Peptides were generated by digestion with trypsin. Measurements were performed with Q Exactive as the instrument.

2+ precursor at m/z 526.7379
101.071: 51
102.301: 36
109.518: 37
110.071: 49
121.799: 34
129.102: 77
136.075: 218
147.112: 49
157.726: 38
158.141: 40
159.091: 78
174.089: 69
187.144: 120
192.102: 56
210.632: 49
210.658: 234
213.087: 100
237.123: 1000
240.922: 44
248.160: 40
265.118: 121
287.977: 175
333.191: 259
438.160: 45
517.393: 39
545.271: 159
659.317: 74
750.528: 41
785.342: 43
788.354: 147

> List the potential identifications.
TYENPDWK 99%

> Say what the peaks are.
237.123 is a2; 333.191 is y2; 136.075 is Imm-Y; 545.271 is y4; 788.354 is y6; 265.118 is b2; 213.087 is internal PD; 159.091 is Imm-W; 129.102 is y1-H2O; 659.317 is y5; 147.112 is y1